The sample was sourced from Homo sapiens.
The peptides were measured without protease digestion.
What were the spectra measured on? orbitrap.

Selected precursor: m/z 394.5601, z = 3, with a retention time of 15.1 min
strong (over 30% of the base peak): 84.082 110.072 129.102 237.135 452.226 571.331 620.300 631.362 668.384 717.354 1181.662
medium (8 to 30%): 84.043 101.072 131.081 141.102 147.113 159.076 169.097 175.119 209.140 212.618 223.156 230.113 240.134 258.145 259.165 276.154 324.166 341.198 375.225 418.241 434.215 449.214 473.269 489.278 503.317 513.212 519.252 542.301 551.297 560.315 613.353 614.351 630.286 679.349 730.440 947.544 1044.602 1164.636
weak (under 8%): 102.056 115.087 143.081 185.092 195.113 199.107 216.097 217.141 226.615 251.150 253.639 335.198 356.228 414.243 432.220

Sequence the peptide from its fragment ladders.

The precursor at m/z 394.5601 with charge 3+ has a neutral mass of 1180.658 Da.

y series | from C-terminus | start H2O + H+ (19.018):
y1 147.113: +128.095 = K
y2 276.154: +129.041 = E
y3 375.225: +99.071 = V
y4 503.317: +128.092 = K
y6 730.440: +227.123 = possibly A + R, or L/I + N, or Q + V
y(n) 1044.602: +314.162 = possibly K + W
Remainder from the last y ion to MH+: 137.06 = H

Start at 1.007 (a proton) and follow the b series from the N-terminus:
b2 237.135: +236.128 = possibly H + V
b3 324.166: +87.031 = S
b4 452.226: +128.060 = Q
b5 551.297: +99.071 = V
b6 679.349: +128.052 = Q

Across the two ladders, b 237.135 to the complement of y 1044.602: 99.06 = V

The sequence assigned to this spectrum is HVSQVQKVEK, and its computed mass is 1180.656 Da.

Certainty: 99%
Fragment matches:
  147.113 y1
  276.154 y2
  375.225 y3
  503.317 y4
  730.440 y6
  473.269 y8 2+
  1044.602 y9
  237.135 b2
  324.166 b3
  452.226 b4
  226.615 b4 2+
  551.297 b5
  679.349 b6
  129.102 y1-H2O
  258.145 y2-H2O
  614.351 y5-NH3
  434.215 b4-H2O
  209.140 a2
  1181.662 parent
  356.228 int. VQK
  84.043 E-H2O immonium
  84.082 K-NH3 immonium
  101.072 Q immonium
  102.056 E immonium
  110.072 H immonium